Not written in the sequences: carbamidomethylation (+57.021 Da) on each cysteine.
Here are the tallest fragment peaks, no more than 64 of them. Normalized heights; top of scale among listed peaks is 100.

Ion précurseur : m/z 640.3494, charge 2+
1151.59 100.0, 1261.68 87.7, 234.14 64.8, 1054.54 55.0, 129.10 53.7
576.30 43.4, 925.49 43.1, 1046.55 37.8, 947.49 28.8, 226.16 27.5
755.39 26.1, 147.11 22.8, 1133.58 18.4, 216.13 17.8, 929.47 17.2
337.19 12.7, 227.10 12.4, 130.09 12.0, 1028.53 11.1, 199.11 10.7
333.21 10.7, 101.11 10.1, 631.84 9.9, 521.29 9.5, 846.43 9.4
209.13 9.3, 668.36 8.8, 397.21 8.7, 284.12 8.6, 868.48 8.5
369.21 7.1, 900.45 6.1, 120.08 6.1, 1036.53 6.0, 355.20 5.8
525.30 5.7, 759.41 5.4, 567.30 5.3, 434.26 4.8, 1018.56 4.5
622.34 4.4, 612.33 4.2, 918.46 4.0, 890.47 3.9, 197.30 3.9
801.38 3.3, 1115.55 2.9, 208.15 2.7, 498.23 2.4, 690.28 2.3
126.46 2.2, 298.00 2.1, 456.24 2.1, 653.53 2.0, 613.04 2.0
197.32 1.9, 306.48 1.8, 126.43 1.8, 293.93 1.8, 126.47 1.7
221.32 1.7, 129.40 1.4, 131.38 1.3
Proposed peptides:
1. KPEGLSFSTVSK | 99%
Formula: C57H94N14O19; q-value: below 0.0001; Organism: Sordaria macrospora; Residues whose order the peaks leave open: none
Interpreted peaks:
1151.59 100.0 "y11", 1261.68 87.7 "?", 234.14 64.8 "y2", 1054.54 55.0 "y10", 129.10 53.7 "y1-H2O"
576.30 43.4 "y11^2", 925.49 43.1 "y9", 1046.55 37.8 "b10", 947.49 28.8 "b9", 226.16 27.5 "b2"
755.39 26.1 "y7", 147.11 22.8 "y1", 1133.58 18.4 "b11", 216.13 17.8 "y2-H2O", 929.47 17.2 "b9-H2O"
337.19 12.7 "b3-H2O", 227.10 12.4 "int PE", 130.09 12.0 "y1-NH3", 1028.53 11.1 "b10-H2O", 199.11 10.7 "int PE-CO"
333.21 10.7 "y3", 101.11 10.1 "a1", 631.84 9.9 "parent-NH3^2", 521.29 9.5 "y5", 846.43 9.4 "b8"
209.13 9.3 "b2-NH3", 668.36 8.8 "y6", 397.21 8.7 "int PEGL", 284.12 8.6 "int PEG", 868.48 8.5 "y8"
369.21 7.1 "?", 900.45 6.1 "?", 120.08 6.1 "F immonium", 1036.53 6.0 "y10-H2O", 355.20 5.8 "b3"
525.30 5.7 "b5", 759.41 5.4 "b7", 567.30 5.3 "b11^2", 434.26 4.8 "y4", 1018.56 4.5 "a10"
622.34 4.4 "?", 612.33 4.2 "b6", 918.46 4.0 "?", 890.47 3.9 "?", 197.30 3.9 "?"
801.38 3.3 "?", 1115.55 2.9 "?", 208.15 2.7 "b2-H2O", 498.23 2.4 "?", 690.28 2.3 "?"
126.46 2.2 "?", 298.00 2.1 "?", 456.24 2.1 "?", 653.53 2.0 "?", 613.04 2.0 "?"
197.32 1.9 "?", 306.48 1.8 "?", 126.43 1.8 "?", 293.93 1.8 "?", 126.47 1.7 "?"
221.32 1.7 "?", 129.40 1.4 "?", 131.38 1.3 "?"

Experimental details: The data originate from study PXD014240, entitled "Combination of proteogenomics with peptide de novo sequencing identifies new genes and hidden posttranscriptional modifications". This sample is of Sordaria macrospora origin. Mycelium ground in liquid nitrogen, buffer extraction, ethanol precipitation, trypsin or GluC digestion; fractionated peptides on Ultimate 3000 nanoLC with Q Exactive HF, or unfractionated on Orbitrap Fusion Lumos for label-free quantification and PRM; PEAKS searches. Sample conditions: strain: R19027 (wild type); genotype: wild type; genome: PRJNA391581; material: mycelium; time: 7 days; medium: BMM liquid medium; method: trypsin digestion, pH 8. Digestion protease: trypsin.